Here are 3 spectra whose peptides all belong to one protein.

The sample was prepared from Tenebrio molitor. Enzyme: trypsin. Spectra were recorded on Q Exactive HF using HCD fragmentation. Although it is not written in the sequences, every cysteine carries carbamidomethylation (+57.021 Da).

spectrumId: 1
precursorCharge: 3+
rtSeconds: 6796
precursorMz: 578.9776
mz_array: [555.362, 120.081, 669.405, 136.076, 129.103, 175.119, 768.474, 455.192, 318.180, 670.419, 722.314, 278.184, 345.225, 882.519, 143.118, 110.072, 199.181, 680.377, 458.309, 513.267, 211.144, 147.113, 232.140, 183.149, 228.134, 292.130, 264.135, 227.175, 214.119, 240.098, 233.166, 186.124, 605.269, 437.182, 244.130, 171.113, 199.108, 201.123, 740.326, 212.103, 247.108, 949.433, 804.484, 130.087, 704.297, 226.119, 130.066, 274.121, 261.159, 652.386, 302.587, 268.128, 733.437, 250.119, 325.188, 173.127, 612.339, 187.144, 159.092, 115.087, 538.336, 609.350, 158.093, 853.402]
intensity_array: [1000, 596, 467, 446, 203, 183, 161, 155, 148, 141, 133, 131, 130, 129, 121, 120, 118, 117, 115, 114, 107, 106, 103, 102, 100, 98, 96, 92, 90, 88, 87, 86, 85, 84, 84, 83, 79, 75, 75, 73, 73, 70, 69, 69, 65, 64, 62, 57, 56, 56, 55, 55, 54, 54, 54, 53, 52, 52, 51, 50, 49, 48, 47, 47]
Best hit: QYYPTSLNVNPLLGR (99%)
Peaks accounted for: 175.119 -> y1+, 232.140 -> y2+, 345.225 -> y3+, 458.309 -> y4+, 555.362 -> y5+, 278.184 -> y5++, 669.405 -> y6+, 768.474 -> y7+, 882.519 -> y8+, 292.130 -> b2+, 455.192 -> b3+, 740.326 -> b6+, 853.402 -> b7+, 158.093 -> y1-NH3+, 538.336 -> y5-NH3+, 274.121 -> b2-H2O+, 437.182 -> b3-H2O+, 722.314 -> b6-H2O+, 264.135 -> a2+, 143.118 -> int(LG-CO), 171.113 -> int(LG), 173.127 -> int(SL-CO), 183.149 -> int(PL-CO), 186.124 -> int(NV-CO), 199.108 -> int(PT), 199.181 -> int(LL-CO), 201.123 -> int(SL), 211.144 -> int(PL), 212.103 -> int(NP), 214.119 -> int(NV), 227.175 -> int(LL), 228.134 -> int(LN), 325.188 -> int(NPL), 513.267 -> int(PTSLN), 612.339 -> int(PTSLNV), 136.076 -> imm(Y)

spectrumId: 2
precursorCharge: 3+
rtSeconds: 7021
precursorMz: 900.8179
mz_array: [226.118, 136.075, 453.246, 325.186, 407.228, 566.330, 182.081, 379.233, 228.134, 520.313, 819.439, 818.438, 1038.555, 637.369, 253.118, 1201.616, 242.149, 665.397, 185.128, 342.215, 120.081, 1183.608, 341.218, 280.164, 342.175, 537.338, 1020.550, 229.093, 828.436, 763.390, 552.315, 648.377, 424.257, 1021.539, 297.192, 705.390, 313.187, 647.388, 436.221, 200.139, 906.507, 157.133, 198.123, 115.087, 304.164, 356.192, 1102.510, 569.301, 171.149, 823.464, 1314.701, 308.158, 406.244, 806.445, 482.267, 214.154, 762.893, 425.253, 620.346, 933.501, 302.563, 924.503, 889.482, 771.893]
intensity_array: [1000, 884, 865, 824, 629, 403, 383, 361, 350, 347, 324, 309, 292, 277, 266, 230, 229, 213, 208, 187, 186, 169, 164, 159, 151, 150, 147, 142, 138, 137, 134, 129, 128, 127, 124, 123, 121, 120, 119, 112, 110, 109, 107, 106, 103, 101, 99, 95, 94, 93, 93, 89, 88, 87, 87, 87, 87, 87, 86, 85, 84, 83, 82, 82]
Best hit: QPVVLQGTTGGYLNNLQVPQVQLAY (99%)
Peaks accounted for: 182.081 -> y1+, 253.118 -> y2+, 818.438 -> y7+, 226.118 -> b2+, 325.186 -> b3+, 424.257 -> b4+, 537.338 -> b5+, 665.397 -> b6+, 823.464 -> b8+, 1038.555 -> b11+, 1201.616 -> b12+, 1314.701 -> b13+, 308.158 -> b3-NH3+, 406.244 -> b4-H2O+, 407.228 -> b4-NH3+, 520.313 -> b5-NH3+, 647.388 -> b6-H2O+, 705.390 -> b7-NH3+, 806.445 -> b8-NH3+, 906.507 -> b9-H2O+, 1020.550 -> b11-H2O+, 1183.608 -> b12-H2O+, 198.123 -> a2+, 297.192 -> a3+, 157.133 -> int(LA-CO), 185.128 -> int(LA), 200.139 -> int(LN-CO), 214.154 -> int(LQ-CO), 228.134 -> int(LN), 229.093 -> int(NN), 242.149 -> int(LQ), 313.187 -> int(QLA), 341.218 -> int(VLQ), 342.175 -> int(LNN), 356.192 -> int(NLQ), 453.246 -> int(QVPQ), 566.330 -> int(PQVQL), 637.369 -> int(PQVQLA), 136.075 -> imm(Y), 819.439 -> y7+ 13C

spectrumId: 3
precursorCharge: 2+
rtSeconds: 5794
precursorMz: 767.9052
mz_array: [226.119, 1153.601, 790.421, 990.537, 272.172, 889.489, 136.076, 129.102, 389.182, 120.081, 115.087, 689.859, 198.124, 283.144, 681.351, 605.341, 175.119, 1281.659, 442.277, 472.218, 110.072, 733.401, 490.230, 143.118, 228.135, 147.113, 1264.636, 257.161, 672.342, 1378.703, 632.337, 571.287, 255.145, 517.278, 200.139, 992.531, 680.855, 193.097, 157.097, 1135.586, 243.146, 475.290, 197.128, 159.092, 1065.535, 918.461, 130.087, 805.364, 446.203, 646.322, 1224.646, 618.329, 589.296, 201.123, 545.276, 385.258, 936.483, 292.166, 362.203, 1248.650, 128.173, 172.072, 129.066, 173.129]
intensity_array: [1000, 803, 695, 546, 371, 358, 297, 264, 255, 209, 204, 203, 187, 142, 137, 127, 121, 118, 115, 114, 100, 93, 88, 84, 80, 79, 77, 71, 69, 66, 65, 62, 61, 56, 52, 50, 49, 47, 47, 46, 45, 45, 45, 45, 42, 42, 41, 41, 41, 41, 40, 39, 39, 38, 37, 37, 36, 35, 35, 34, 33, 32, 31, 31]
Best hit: GVPQYTVGQYGIPR (99%)
Peaks accounted for: 175.119 -> y1+, 272.172 -> y2+, 385.258 -> y3+, 442.277 -> y4+, 605.341 -> y5+, 733.401 -> y6+, 790.421 -> y7+, 889.489 -> y8+, 990.537 -> y9+, 1153.601 -> y10+, 1281.659 -> y11+, 1378.703 -> y12+, 689.859 -> y12++, 157.097 -> b2+, 545.276 -> b5+, 646.322 -> b6+, 255.145 -> y2-NH3+, 1135.586 -> y10-H2O+, 1264.636 -> y11-NH3+, 680.855 -> y12-H2O++, 681.351 -> y12-NH3++, 129.102 -> a2+, 517.278 -> a5+, 618.329 -> a6+, 173.129 -> int(TV-CO), 197.128 -> int(VP), 198.124 -> int(PQ-CO), 201.123 -> int(TV), 226.119 -> int(PQ), 389.182 -> int(PQY), 490.230 -> int(PQYT), 589.296 -> int(PQYTV), 136.076 -> imm(Y)

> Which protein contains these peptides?
56 kDa early-staged encapsulation-inducing protein (enp-2, Q9Y1W6).

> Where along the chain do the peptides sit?
QYYPTSLNVNPLLGR (299-313), GVPQYTVGQYGIPR (507-520), QPVVLQGTTGGYLNNLQVPQVQLAY (555-579).

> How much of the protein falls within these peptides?
They account for 54 of the protein's 579 residues (9%).